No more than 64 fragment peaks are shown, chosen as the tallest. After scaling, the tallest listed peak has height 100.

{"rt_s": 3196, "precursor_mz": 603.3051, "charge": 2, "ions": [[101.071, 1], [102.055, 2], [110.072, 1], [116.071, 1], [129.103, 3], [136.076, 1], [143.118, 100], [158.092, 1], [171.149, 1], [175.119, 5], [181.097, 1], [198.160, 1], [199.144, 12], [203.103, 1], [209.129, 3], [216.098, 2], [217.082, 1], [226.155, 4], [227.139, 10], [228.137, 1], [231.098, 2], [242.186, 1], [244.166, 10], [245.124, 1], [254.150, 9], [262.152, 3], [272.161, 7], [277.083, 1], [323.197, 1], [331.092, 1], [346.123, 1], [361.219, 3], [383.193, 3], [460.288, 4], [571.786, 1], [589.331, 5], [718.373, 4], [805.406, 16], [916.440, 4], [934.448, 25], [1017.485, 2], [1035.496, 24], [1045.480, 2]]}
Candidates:
* (cam)-ITESEEVVSR (0.80)
Measured neutral mass: 1204.596 Da
Assignments: 175.119 [y1], 262.152 [y2], 361.219 [y3], 460.288 [y4], 589.331 [y5], 718.373 [y6], 805.406 [y7], 934.448 [y8], 1035.496 [y9], 272.161 [b2], 158.092 [y1-NH3], 245.124 [y2-NH3], 916.440 [y8-H2O], 1017.485 [y9-H2O], 254.150 [b2-H2O], 383.193 [b3-H2O], 143.118 [a1], 244.166 [a2], 171.149 [internal-VV-CO], 199.144 [internal-VV], 203.103 [internal-TE-CO], 217.082 [internal-ES], 231.098 [internal-TE], 346.123 [internal-ESE], 102.055 [Imm-E]

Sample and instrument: The sample originates from Homo sapiens. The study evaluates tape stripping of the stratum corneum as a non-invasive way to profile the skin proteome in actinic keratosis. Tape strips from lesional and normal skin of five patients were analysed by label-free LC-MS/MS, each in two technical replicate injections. Tape-stripped stratum corneum; RapiGest extraction with sonication and heating, TCEP reduction, iodoacetamide alkylation, trypsin digestion, Oasis HLB desalting; label-free LC-MS/MS on Q Exactive. Enzymatic digestion was performed using trypsin. Recorded with HCD fragmentation (instrument: Q Exactive).